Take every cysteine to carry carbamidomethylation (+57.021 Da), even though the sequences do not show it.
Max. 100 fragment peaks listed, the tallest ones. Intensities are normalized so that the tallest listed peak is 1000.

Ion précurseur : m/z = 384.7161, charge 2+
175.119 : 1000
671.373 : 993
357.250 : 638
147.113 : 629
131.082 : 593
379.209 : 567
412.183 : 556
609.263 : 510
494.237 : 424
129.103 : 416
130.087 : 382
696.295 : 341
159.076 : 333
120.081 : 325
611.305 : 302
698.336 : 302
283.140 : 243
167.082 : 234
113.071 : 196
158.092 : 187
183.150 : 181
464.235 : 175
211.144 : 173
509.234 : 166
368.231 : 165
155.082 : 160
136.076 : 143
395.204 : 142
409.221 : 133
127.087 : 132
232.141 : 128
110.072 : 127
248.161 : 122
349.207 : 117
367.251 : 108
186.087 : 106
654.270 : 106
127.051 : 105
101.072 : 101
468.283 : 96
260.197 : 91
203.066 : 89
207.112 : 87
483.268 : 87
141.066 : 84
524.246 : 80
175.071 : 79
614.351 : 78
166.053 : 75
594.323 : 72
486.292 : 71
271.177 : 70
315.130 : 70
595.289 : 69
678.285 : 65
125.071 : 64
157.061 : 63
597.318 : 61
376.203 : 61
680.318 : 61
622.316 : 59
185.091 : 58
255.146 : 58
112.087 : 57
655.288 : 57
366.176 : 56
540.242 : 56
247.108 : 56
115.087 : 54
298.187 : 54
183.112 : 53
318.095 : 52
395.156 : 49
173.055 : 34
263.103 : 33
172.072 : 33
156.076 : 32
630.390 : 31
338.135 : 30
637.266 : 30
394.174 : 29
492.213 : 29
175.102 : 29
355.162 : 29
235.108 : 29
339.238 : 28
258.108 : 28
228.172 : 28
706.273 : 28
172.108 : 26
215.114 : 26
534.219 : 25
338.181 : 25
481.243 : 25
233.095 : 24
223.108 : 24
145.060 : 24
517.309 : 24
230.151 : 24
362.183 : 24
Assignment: PGQEPLK
Assignment confidence: 0.99
Next best: none found
Chemical formula: C34H57N9O11
Calculated mass: 767.4178 Da
Cleavages seen: 6 of 6
Peak assignments:
101.072	imm. Q
127.087	a2
129.103	y1-H2O
130.087	y1-NH3
147.113	y1
155.082	b2
255.146	a3
260.197	y2
283.140	b3
315.130	int GQE
339.238	y3-H2O
355.162	int QEP
357.250	y3
376.203	parent-NH3++
394.174	b4-H2O
395.156	b4-NH3
412.183	b4
468.283	y4-H2O
481.243	a5
486.292	y4
492.213	b5-NH3
509.234	b5
594.323	a6
614.351	y5
622.316	b6
671.373	y6

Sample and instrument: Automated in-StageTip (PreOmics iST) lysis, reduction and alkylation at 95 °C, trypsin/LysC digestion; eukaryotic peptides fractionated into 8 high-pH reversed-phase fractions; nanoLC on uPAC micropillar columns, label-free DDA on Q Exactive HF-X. Recorded for this sample: organism: Gallus gallus; fraction: high-pH fraction 7. Cleaved with trypsin. Fragment ions were generated by HCD.